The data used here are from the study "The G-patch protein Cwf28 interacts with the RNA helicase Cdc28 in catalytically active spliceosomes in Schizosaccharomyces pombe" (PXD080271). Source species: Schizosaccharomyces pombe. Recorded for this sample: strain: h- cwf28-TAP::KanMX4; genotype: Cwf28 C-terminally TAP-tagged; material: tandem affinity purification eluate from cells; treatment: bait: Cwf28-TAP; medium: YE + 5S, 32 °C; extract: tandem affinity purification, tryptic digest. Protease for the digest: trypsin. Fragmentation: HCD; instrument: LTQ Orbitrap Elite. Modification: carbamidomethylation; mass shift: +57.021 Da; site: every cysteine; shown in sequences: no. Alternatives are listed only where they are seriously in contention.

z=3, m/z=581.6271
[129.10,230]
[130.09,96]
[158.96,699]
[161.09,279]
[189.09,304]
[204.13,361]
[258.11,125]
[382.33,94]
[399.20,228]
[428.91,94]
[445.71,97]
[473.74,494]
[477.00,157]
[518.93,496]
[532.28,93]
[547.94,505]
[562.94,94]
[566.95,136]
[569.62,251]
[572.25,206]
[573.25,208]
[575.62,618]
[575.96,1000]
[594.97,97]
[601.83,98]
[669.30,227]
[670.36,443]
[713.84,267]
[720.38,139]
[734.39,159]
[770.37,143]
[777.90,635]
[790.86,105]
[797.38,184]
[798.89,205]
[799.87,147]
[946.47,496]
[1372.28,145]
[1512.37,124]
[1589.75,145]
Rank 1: TSSQHQKPETSSQIGK (very high, 99%)
Modified residues: none; Precursor error: -0.0 ppm; Intensity explained: 73%; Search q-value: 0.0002; Source protein: Eukaryotic translation initiation factor 4 gamma (tif471, Q10475); Organism: Schizosaccharomyces pombe; Neutral mass: 1741.859 Da; Stretches of unproven order: P8-E9, T10-Q13
Fragment matches:
- 129.10: y1-18
- 130.09: y1-17
- 161.09: a2
- 189.09: b2
- 204.13: y2
- 258.11: b3-18
- 399.20: b7^2
- 473.74: y9^2
- 518.93: y14^3
- 547.94: y15^3
- 575.62: prec-18^3
- 575.96: prec-17^3
- 601.83: y11^2
- 669.30: b6
- 670.36: y12^2
- 713.84: b13^2
- 720.38: y7
- 734.39: y13^2
- 770.37: b14^2
- 777.90: y14^2
- 797.38: b7
- 798.89: b15^2
- 946.47: y9